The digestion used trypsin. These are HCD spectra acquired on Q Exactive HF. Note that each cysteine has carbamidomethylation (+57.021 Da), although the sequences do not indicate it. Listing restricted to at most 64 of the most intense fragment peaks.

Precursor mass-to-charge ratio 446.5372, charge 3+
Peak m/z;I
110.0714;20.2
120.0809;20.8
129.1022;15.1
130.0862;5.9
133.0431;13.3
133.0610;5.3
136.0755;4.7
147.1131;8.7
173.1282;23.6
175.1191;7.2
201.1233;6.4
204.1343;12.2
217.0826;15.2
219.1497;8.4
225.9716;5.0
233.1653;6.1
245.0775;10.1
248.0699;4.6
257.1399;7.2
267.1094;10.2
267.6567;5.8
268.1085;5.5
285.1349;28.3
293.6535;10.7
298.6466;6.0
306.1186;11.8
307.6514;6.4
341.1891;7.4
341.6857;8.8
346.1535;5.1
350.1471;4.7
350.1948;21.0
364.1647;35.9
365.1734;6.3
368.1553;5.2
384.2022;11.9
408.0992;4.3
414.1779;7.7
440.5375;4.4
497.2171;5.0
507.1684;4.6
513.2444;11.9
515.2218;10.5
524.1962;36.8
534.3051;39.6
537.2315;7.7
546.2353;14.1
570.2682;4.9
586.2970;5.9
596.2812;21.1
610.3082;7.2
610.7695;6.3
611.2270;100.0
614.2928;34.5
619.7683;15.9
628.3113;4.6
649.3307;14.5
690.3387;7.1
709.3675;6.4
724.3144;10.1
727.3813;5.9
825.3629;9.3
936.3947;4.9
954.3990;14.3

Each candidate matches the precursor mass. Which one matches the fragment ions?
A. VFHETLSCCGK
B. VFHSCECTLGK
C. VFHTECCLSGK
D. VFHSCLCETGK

A fits best.

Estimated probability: 0.99
Fragment matches: 611.2270 (y5), 524.1962 (y4), 364.1647 (y3), 614.2928 (b5), 285.1349 (internal-FH), 173.1282 (internal-LS-CO), 596.2812 (b5-H2O), 120.0809 (F immonium), 110.0714 (H immonium), 619.7683 (y10++), 129.1022 (y1-H2O), 954.3990 (y8), 546.2353 (y9++), 133.0431 (C(cam) immonium), 204.1343 (y2), 513.2444 (b4), 384.2022 (b3), 306.1186 (y5++), 515.2218 (internal-FHET), 267.1094 (internal-HE), 724.3144 (y6), 825.3629 (y7), 147.1131 (y1), 219.1497 (a2), 537.2315 (y9-H2O++), 414.1779 (internal-FHE), 257.1399 (internal-FH-CO), 307.6514 (b5++), 201.1233 (internal-LS), 709.3675 (b6-H2O), 610.7695 (y10-H2O++), 298.6466 (b5-H2O++), 727.3813 (b6), 586.2970 (a5), 130.0862 (y1-NH3), 368.1553 (internal-HET), 346.1535 (y3-H2O), 936.3947 (y8-H2O), 350.1471 (internal-HET-H2O), 507.1684 (y4-NH3), 248.0699 (internal-SC), 440.5375 (p-H2O+++), 408.0992 (internal-SCC)